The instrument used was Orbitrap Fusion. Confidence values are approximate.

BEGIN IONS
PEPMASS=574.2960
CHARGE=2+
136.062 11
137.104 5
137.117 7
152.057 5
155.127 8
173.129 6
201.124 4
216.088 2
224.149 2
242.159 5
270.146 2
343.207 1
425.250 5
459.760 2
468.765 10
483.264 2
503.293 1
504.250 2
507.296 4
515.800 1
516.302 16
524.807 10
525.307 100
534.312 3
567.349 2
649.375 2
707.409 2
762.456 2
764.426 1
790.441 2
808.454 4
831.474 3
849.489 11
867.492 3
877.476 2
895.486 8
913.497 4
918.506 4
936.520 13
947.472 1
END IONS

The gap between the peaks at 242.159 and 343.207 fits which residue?
Observed difference: 101.048. Matching residue: threonine (T). Residue mass: 101.048.

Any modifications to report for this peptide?
Yes, the peptide is modified: a heavy SILAC label on R5, phosphorylation on S7 and a heavy SILAC label on K10.

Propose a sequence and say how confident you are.
LSSLR[Label:13C(6)15N(4)]AS[Phospho]TSK[Label:13C(6)15N(2)] [probable, 95%]

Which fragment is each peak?
y1 at 155.13, y2 at 242.16, y3 at 343.21, y8 at 947.47, b2 at 201.12, b5 at 567.35, y1-H2O at 137.12, y2-H2O at 224.15, y5-H3PO4 at 483.26, y6-H3PO4 at 649.38, y7-H3PO4 at 762.46, y8-H3PO4 at 849.49, y8-H3PO4 2+ at 425.25, y9-H3PO4 at 936.52, y9-H3PO4 2+ at 468.77, b3-H2O at 270.15, b7-H3PO4 at 707.41, b8-H3PO4 at 808.45, b9-H3PO4 at 895.49, a2 at 173.13, precursor-H3PO4 2+ at 525.31

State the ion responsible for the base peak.
The signal at m/z 525.307 corresponds to precursor-H3PO4 2+, namely the whole peptide after loss of phosphoric acid.

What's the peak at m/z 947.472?
Ion y8 is the peak at m/z 947.472: the last 8 residues (SLRASTSK), charge 1+.

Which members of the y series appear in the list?
y1, y2, y3 and y8.